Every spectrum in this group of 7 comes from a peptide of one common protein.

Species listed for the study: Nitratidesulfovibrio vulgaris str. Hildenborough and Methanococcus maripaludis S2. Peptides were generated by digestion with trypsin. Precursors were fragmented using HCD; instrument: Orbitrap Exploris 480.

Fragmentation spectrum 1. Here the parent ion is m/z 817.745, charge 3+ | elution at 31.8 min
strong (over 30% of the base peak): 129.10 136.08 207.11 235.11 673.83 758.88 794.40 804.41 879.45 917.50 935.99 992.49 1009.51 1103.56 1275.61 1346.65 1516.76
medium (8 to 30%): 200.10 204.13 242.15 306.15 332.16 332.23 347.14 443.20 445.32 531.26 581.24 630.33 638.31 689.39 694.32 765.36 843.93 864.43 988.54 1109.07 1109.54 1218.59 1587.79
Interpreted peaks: y(1)-H2O at 129.10, Y immonium at 136.08, internal AQ at 200.10, y(2) at 204.13, a(2) at 207.11, b(2) at 235.11, internal AVA at 242.15, b(3) at 306.15, internal M(ox)IA at 332.16, y(3) at 332.23, internal AQM(ox) at 347.14, y(4) at 445.32, b(5) at 581.24, b(6)-CH4SO at 630.33, y(12)^2 at 638.31, y(13)^2 at 673.83, y(6) at 689.39, b(6) at 694.32, y(15)^2 at 758.88, b(7) at 765.36, y(16)^2 at 794.40, y(7) at 804.41, y(17)^2 at 843.93, b(8) at 864.43, y(18)^2 at 879.45, y(8) at 917.50, y(19)^2 at 935.99, y(9) at 988.54, b(10) at 992.49, y(20)^2 at 1009.51, y(10) at 1103.56, y(22)^2 at 1109.07, y(11) at 1218.59, y(12) at 1275.61, y(13) at 1346.65, y(15) at 1516.76, y(16) at 1587.79
Peptide: AYAQM(ox)IAVAGLAGDDALDEDLKGK [99%]

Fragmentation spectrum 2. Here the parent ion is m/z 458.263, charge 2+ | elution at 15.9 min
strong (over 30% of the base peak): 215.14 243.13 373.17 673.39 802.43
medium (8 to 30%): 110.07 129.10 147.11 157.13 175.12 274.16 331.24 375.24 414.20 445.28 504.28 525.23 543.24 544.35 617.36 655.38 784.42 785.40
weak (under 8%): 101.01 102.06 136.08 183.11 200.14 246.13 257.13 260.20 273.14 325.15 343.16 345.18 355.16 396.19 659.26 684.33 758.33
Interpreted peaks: E immonium at 102.06, y(1)-H2O at 129.10, y(1) at 147.11, a(2) at 215.14, b(2) at 243.13, y(2) at 260.20, internal EVN-H2O at 325.15, y(3) at 331.24, internal EVN at 343.16, internal EVNA at 414.20, y(4) at 445.28, y(5) at 544.35, y(6)-H2O at 655.38, y(6) at 673.39, y(7)-H2O at 784.42, y(7)-NH3 at 785.40, y(7) at 802.43
Peptide: IEEVNALK [99%]
Probable second peptide in the scan: KDENDGVIEISR (3+), giving y(1) at 175.12, b(3) at 373.17, y(3) at 375.24, y(4) at 504.28, y(5) at 617.36, b(7) at 758.33

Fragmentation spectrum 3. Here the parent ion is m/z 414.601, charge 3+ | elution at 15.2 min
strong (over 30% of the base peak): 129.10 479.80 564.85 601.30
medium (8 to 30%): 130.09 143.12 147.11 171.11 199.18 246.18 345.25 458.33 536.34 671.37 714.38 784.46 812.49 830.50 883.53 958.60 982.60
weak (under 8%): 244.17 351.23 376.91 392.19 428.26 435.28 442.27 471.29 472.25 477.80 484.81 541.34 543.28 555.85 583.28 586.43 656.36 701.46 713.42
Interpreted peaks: y(1)-H2O at 129.10, y(1)-NH3 at 130.09, a(2) at 143.12, y(1) at 147.11, b(2) at 171.11, y(2) at 246.18, y(3) at 345.25, y(6)^2 at 351.23, y(10)^3 at 376.91, y(4) at 458.33, y(8)-NH3^2 at 471.29, y(8)^2 at 479.80, y(9)^2 at 536.34, b(5) at 541.34, y(10)-H2O^2 at 555.85, y(10)^2 at 564.85, y(5) at 586.43, b(6) at 656.36, y(6) at 701.46, b(7) at 784.46, y(7)-H2O at 812.49, y(7) at 830.50, y(8) at 958.60
Peptide: IGIKEDKIVVK [99%]

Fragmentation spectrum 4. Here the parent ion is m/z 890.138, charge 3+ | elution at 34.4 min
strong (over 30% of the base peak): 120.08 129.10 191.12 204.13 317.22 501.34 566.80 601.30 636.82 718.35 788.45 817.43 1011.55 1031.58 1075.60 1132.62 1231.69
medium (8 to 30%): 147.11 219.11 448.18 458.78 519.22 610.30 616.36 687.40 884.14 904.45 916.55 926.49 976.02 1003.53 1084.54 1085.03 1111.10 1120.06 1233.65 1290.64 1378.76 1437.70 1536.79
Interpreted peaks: F immonium at 120.08, y(1)-H2O at 129.10, y(1) at 147.11, a(2) at 191.12, y(2) at 204.13, b(2) at 219.11, y(3) at 317.22, b(4) at 448.18, y(9)^2 at 458.78, y(5) at 501.34, b(5) at 519.22, b(12)-H2O^2 at 601.30, b(12)^2 at 610.30, b(13)-H2O^2 at 636.82, y(7) at 687.40, b(7) at 718.35, y(8) at 788.45, b(8) at 817.43, precursor-H2O^3 at 884.14, b(9) at 904.45, y(9) at 916.55, y(18)^2 at 926.49, y(19)^2 at 976.02, b(10) at 1003.53, y(20)^2 at 1011.55, y(10) at 1031.58, y(21)^2 at 1075.60, b(21)^2 at 1084.54, y(22)^2 at 1111.10, b(22)^2 at 1120.06, y(11) at 1132.62, y(12) at 1231.69, b(13) at 1290.64, y(13) at 1378.76, b(14) at 1437.70, b(15) at 1536.79
Peptide: AFNDAKAVSVESAFVTDKTADAILGK [99%]

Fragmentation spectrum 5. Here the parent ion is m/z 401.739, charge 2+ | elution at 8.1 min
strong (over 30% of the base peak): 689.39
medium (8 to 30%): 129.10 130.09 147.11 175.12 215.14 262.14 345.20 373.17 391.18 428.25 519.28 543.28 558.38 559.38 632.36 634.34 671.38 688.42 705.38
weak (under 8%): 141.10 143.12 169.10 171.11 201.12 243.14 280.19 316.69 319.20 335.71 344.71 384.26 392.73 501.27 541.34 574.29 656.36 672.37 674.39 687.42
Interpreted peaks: y(1)-H2O at 129.10, y(1)-NH3 at 130.09, a(2) at 143.12, y(1) at 147.11, b(2) at 171.11, y(2) at 262.14, y(5)^2 at 316.69, y(6)^2 at 345.20, y(3)-H2O at 373.17, y(3) at 391.18, precursor-H2O^2 at 392.73, internal GIKE at 428.25, y(4)-H2O at 501.27, y(4) at 519.28, b(5) at 541.34, y(5) at 632.36, b(6) at 656.36, y(6)-H2O at 671.38, y(6) at 689.39
Peptide: IGIKEDK [99%]

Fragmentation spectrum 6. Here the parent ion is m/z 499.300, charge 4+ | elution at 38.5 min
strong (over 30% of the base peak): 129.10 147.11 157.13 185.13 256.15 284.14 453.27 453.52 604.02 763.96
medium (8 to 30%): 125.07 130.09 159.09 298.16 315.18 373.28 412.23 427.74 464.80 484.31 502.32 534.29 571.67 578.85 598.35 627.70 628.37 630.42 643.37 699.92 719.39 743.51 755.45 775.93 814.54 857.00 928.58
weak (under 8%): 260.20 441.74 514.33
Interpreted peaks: y(1)-H2O at 129.10, y(1)-NH3 at 130.09, y(1) at 147.11, a(2) at 157.13, W immonium at 159.09, b(2) at 185.13, internal PW-CO at 256.15, y(2) at 260.20, internal PW at 284.14, internal WK at 315.18, y(3) at 373.28, y(15)^4 at 453.27, y(15)^4+i at 453.52, y(8)^2 at 464.80, y(4)-H2O at 484.31, y(4) at 502.32, y(9)^2 at 514.33, y(14)^3 at 571.67, y(10)^2 at 578.85, y(15)^3 at 604.02, y(16)^3 at 627.70, y(5) at 630.42, y(11)^2 at 643.37, y(12)^2 at 699.92, y(6) at 743.51, y(13)-NH3^2 at 755.45, y(13)^2 at 763.96, y(7) at 814.54, y(14)^2 at 857.00, y(8) at 928.58
Peptide: IAPWKIEEVNALKELLK [99%]

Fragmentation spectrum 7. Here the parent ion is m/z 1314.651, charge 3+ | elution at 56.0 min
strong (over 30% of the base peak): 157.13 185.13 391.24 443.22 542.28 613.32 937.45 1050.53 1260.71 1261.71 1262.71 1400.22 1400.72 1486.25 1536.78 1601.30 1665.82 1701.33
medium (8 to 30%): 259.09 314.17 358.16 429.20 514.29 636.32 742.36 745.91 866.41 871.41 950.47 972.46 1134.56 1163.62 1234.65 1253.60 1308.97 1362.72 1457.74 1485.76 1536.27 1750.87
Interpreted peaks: a(2) at 157.13, b(2) at 185.13, internal EE at 259.09, b(3) at 314.17, internal EEV at 358.16, y(3) at 391.24, internal EEVA at 429.20, b(4) at 443.22, a(5) at 514.29, b(5) at 542.28, b(6) at 613.32, y(5) at 636.32, b(7) at 742.36, y(14)^2 at 745.91, y(7) at 866.41, b(8) at 871.41, y(8) at 937.45, y(17)^2 at 950.47, b(9) at 972.46, y(9) at 1050.53, y(10) at 1163.62, y(11) at 1234.65, precursor-NH3^3 at 1308.97, y(13) at 1362.72, y(25)^2 at 1400.22, y(25)^2+i at 1400.72, y(27)^2 at 1485.76, y(27)^2+i at 1486.25, y(28)^2 at 1536.27
Peptide: AIEEVAEETGNPEFAKLVDYMDKGAAIIATEMNPFK [99%]

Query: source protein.
Large ribosomal subunit protein uL10 (rpl10, Q6M0L1, Methanococcus maripaludis).

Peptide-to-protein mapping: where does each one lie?
IAPWKIEEVNALKELLK (10-26), IEEVNALK (15-22), AIEEVAEETGNPEFAKLVDYMDKGAAIIATEMNPFK (68-103), IGIKEDK (159-165), IGIKEDKIVVK (159-169), AFNDAKAVSVESAFVTDKTADAILGK (251-276), AYAQMIAVAGLAGDDALDEDLKGK (277-300).

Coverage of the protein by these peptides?
That is 114 of 335 residues, so 34%.